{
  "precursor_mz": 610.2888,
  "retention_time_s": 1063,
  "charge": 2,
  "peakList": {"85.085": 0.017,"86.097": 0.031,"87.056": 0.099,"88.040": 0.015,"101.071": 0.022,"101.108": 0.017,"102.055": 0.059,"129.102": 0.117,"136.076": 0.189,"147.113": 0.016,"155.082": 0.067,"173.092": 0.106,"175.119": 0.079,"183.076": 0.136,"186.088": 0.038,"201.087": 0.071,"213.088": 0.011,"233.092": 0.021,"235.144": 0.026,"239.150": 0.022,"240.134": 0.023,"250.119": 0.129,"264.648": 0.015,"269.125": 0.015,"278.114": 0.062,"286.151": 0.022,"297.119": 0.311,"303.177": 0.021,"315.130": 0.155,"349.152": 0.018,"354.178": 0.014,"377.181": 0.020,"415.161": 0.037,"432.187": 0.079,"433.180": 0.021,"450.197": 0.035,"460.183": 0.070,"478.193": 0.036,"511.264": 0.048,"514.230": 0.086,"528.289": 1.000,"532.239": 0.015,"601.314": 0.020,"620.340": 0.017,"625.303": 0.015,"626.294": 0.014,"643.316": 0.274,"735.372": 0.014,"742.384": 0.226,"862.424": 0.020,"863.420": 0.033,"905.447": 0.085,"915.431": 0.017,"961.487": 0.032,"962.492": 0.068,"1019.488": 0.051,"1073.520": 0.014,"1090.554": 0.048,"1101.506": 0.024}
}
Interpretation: EANYVDPQQR
Confidence: 0.99
Modifications: none
Share of listed intensity explained: 79%
Source protein: Polyketide synthase (MXAN_4292, Q1D4F6)
Protein's organism: Myxococcus xanthus
Observed mass: 1218.563 Da
Matched peaks:
- immonium N, 87.056
- immonium D, 88.040
- immonium Q, 101.071
- a(1), 102.055
- immonium Y, 136.076
- a(2), 173.092
- y(1), 175.119
- b(2)-H2O, 183.076
- int AN, 186.088
- b(2), 201.087
- int DP, 213.088
- int NY-CO, 250.119
- int NY, 278.114
- y(2)-NH3, 286.151
- b(3)-H2O, 297.119
- y(2), 303.177
- b(3), 315.130
- int ANY, 349.152
- int PQQ, 354.178
- int NYV, 377.181
- a(4), 450.197
- b(4)-H2O, 460.183
- b(4), 478.193
- y(4)-NH3, 511.264
- y(4), 528.289
- y(5)-H2O, 625.303
- y(5)-NH3, 626.294
- y(5), 643.316
- y(6), 742.384
- y(7), 905.447
- y(8), 1019.488

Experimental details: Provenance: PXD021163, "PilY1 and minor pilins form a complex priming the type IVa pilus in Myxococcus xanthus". Sample: Myxococcus xanthus DK 1622. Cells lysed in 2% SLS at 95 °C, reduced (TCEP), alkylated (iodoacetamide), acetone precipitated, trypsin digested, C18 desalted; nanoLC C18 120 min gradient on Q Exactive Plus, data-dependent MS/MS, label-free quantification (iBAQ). Recorded for this sample: strain: DK1622 derivative. The proteins underwent trypsin digestion.